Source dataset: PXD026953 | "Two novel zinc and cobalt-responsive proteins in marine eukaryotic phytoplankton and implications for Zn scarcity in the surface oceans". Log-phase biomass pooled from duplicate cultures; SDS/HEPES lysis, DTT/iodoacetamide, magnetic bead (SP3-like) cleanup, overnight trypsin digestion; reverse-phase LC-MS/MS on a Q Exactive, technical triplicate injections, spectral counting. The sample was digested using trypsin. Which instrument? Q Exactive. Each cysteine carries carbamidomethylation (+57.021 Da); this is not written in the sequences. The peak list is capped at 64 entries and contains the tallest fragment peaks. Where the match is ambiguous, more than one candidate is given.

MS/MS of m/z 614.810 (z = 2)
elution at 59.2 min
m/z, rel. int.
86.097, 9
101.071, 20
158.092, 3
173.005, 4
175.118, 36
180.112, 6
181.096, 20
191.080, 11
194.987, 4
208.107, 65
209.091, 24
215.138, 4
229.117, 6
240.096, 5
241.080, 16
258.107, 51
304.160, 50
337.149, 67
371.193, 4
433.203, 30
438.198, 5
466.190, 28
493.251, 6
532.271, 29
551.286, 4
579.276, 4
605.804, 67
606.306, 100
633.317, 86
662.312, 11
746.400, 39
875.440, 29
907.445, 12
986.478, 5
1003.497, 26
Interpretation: QPQELTVEER [99%]
Mods: none
Formula: C51H85N15O20
Calculated mass: 1227.6095 Da
Share of listed intensity explained: 91%
Bond coverage: 8 of 9
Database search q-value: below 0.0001
Residues the ladder does not order: Q1-P2
Fragment ions:
immonium L/I	86.097
a1	101.071
y1-NH3	158.092
y1	175.118
b2-H2O	208.107
b2-NH3	209.091
int(LT)	215.138
int(VE)	229.117
int(QE-H2O)	240.096
int(QE)	258.107
y2	304.160
b3-NH3	337.149
int(QEL)	371.193
y3	433.203
b4-NH3	466.190
y8-H2O 2+	493.251
y4	532.271
b5-NH3	579.276
parent-H2O 2+	605.804
parent-H2O 2+ 13C	606.306
y5	633.317
y6	746.400
y7	875.440
b8-H2O	907.445
y8-NH3	986.478
y8	1003.497